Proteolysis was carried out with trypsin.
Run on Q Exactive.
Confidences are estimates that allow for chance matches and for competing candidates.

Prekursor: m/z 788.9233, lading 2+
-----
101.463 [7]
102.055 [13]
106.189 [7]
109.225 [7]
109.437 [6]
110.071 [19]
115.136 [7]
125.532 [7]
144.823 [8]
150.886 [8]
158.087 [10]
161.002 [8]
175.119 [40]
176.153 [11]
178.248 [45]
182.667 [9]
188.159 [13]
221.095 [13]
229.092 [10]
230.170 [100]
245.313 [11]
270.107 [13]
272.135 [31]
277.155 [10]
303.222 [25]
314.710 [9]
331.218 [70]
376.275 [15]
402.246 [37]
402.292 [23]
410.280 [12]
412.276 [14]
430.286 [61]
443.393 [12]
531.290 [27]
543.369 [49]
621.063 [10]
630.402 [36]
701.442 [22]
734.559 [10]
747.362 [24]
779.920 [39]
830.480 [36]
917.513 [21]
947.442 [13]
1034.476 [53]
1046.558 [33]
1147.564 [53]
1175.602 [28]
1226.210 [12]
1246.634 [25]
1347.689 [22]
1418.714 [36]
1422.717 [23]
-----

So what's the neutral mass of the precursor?
It is 1575.832 Da, since (m/z − 1.00728) × 2 gives that value.

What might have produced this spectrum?
[TMT6plex]-TVLSAESEELNR
Chance of being right: 0.99

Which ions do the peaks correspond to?
y(1): 175.119
y(3): 402.246
y(4): 531.290
y(6): 747.362
y(8): 947.442
y(9): 1034.476
y(10): 1147.564
y(11): 1246.634
b(1): 331.218
b(2): 430.286
b(3): 543.369
b(4): 630.402
b(5): 701.442
b(6): 830.480
b(7): 917.513
b(8): 1046.558
b(9): 1175.602
y(2)-NH3: 272.135
b(2)-H2O: 412.276
a(1): 303.222
a(2): 402.292
precursor-H2O++: 779.920
E immonium: 102.055
tag ion: 230.170

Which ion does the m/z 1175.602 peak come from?
Peak at m/z 1175.602, assigned b(9): the first 9 residues (TVLSAESEE), charge 1+.

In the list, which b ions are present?
b1, b2, b3, b4, b5, b6, b7, b8 and b9.

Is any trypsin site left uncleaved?
It has none.

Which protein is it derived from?
Mediator of RNA polymerase II transcription subunit 23 (MED23, Q9ULK4), residues 674 to 685.